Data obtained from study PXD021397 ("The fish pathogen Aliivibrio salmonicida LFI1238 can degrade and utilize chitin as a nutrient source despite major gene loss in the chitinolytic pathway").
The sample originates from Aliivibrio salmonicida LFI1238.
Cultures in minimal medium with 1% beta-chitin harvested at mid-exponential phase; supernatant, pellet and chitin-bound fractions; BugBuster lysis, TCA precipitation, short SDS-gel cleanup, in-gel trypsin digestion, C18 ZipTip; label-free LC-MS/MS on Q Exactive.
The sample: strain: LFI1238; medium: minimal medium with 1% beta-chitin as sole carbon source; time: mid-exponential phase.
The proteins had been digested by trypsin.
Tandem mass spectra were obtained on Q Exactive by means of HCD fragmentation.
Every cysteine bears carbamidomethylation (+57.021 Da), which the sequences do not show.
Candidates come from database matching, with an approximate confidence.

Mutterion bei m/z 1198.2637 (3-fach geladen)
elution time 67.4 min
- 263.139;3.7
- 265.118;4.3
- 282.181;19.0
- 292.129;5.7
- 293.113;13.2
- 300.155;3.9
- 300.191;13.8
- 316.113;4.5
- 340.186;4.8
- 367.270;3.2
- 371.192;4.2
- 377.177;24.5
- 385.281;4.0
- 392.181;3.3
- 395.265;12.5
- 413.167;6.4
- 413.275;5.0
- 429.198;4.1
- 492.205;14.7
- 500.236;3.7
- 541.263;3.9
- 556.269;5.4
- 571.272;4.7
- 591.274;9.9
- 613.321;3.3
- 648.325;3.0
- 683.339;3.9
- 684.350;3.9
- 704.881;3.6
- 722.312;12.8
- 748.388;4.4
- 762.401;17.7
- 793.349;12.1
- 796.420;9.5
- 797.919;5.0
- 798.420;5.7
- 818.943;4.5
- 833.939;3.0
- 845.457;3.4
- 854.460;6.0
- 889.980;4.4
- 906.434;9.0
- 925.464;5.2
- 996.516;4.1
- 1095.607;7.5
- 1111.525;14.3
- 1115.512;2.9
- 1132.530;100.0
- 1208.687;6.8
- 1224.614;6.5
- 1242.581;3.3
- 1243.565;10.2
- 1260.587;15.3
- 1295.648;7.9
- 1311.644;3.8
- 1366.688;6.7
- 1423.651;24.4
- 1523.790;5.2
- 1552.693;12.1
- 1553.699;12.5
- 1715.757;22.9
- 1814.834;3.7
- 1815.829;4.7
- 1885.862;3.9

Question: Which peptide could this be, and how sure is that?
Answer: IVSLPDAEKAAIEADLAAVYEYQPELAMVDSDR
P(correct): 99%

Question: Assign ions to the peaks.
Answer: VY internal (263.139), YE-CO internal (265.118), b3-H2O (282.181), YQ internal (292.129), YE internal (293.113), ADL internal (300.155), b3 (300.191), DAE internal (316.113), PEL internal (340.186), ADLA internal (371.192), y3 (377.177), a4 (385.281), VYE internal (392.181), b4-H2O (395.265), PDAE internal (413.167), b4 (413.275), IEAD internal (429.198), y4 (492.205), PDAEK internal (541.263), y5 (591.274), b14++ (704.881), y6 (722.312), b15++ (762.401), y7 (793.349), b16++ (818.943), b17-H2O++ (845.457), b17++ (854.460), b18++ (889.980), y8 (906.434), b11 (1095.607), y10-NH3 (1115.512), y10 (1132.530), b12 (1208.687), y11-H2O (1242.581), y11-NH3 (1243.565), y11 (1260.587), y12 (1423.651), b15 (1523.790), y13 (1552.693), y13 M+1 (1553.699), y14 (1715.757), y15 (1814.834), y15 M+1 (1815.829), y16 (1885.862)